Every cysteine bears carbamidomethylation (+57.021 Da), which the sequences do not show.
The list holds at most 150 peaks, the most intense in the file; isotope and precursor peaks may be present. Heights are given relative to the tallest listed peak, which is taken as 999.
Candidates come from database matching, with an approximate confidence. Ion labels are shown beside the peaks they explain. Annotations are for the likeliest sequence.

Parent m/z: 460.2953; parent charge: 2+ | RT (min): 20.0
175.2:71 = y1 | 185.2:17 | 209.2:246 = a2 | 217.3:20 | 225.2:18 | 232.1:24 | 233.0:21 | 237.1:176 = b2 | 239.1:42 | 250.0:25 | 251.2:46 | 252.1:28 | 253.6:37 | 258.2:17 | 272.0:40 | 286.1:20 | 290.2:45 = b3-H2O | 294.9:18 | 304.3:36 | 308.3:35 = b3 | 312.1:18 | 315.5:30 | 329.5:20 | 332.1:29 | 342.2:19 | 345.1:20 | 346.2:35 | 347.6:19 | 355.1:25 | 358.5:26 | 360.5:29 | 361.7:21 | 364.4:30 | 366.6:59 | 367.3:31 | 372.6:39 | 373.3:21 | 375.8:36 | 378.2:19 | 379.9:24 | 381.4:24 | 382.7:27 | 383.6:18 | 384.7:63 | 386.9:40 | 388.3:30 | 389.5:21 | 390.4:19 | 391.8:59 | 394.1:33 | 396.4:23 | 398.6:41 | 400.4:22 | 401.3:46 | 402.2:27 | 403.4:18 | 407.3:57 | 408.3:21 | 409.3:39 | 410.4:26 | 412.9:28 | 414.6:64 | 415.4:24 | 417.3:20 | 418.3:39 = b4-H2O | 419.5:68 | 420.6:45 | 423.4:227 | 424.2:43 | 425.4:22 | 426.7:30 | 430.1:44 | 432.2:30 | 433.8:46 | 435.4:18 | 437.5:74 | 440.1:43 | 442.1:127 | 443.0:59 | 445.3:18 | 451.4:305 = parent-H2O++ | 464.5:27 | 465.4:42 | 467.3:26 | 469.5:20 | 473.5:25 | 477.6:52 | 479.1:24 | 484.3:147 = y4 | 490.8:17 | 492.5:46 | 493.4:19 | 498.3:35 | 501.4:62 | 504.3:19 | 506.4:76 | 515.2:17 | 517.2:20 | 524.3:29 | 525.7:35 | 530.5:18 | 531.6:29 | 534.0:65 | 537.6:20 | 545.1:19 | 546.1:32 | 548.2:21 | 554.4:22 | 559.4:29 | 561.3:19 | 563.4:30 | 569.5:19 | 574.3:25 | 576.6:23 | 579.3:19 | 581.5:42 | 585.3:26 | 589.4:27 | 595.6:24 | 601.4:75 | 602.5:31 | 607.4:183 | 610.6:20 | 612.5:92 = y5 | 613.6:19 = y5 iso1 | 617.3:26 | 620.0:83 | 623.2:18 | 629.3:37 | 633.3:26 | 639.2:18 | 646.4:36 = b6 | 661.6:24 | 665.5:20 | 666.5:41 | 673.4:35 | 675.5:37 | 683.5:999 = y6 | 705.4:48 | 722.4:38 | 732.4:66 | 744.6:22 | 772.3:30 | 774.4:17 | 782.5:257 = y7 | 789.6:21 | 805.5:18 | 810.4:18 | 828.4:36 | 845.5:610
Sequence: HVAKPLVR
Est. probability: 99%
Next best: none
Elemental formula: C42H74N14O9 | Theoretical neutral mass: 918.5763 Da | Mass error: -0.3 ppm | Explained intensity: 32% | Backbone bonds with an ion: 6 of 7 | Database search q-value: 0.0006 | Measured neutral mass: 918.576 Da | Order not fixed by the main ion series: P5-L6

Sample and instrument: Conditions of this sample: run type: fraction series; organism: Candidatus Nanohaloarchaeum antarcticus with Halorubrum lacusprofundi (enrichment co-culture); material: cells (whole cell protein extract); extract: SDS-PAGE gel slice, in-gel trypsin digest; fraction: gel slice 52-95 kDa. enzyme=trypsin. Mass spectrometer used: Orbitrap Fusion Lumos. Fragment tolerance: 0.5 m/z.